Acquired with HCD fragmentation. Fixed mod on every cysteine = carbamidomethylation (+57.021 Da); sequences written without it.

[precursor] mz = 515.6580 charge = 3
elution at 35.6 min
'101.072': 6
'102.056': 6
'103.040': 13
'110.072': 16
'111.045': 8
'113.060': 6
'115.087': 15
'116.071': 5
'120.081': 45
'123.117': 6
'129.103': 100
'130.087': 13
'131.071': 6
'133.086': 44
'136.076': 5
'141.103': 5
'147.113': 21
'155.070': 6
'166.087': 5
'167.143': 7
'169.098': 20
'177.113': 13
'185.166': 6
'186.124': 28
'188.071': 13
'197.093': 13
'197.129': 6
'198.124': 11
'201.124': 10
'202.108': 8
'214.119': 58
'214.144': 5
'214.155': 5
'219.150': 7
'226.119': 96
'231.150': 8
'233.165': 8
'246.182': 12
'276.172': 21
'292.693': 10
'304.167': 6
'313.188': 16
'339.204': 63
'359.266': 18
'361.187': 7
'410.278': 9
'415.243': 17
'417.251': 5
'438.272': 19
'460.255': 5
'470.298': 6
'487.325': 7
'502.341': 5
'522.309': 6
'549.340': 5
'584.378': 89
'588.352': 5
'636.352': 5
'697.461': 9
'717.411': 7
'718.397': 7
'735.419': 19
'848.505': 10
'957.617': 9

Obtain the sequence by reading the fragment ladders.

The precursor is at m/z 515.6580, its charge is 3+, and its neutral mass is 1543.952 Da.

In the y series, reading runs from the C-terminus and begins at water plus a proton (19.018):
y1 147.113: +128.095 = K
y2 246.182: +99.069 = V
y3 359.266: +113.084 = L/I
y4 487.325: +128.059 = Q
y5 584.378: +97.053 = P
y6 697.461: +113.083 = L/I
y8 957.617: +260.156 = tentatively F + L/I, order unknown
The whole peptide (MH+) lies 587.34 above the last y ion, matching a gap (residues unknown)

For the b series, read from the N-terminus and start from a proton (1.007):
b2 214.119: +213.112 = tentatively G + R, or N + V, order unknown
b3 313.188: +99.069 = V
b4 460.255: +147.067 = F
b5 588.352: +128.097 = K
b6 735.419: +147.067 = F
b7 848.505: +113.086 = L/I

That gives [213.112]VFKFLLPQLVK; these steps do not settle the rest. Read L as L or I.

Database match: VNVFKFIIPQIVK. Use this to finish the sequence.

The gap of 213.112 is VN, calculated 213.111.
The whole peptide comes to 1543.949 Da, against 1543.952 measured.

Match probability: 99%
Peak annotations:
  101.07 imm. Q
  120.08 imm. F
  129.10 y1-H2O
  130.09 y1-NH3
  147.11 y1
  186.12 a2
  197.09 b2-NH3
  214.12 b2
  246.18 y2
  292.69 y5++
  313.19 b3
  339.20 internal IPQ
  359.27 y3
  361.19 internal NVF
  438.27 internal PQIV
  460.26 b4
  470.30 y4-NH3
  487.33 y4
  502.34 internal KFII
  522.31 internal VFKF
  584.38 y5
  588.35 b5
  697.46 y6
  717.41 b6-H2O
  718.40 b6-NH3
  735.42 b6
  848.51 b7
  957.62 y8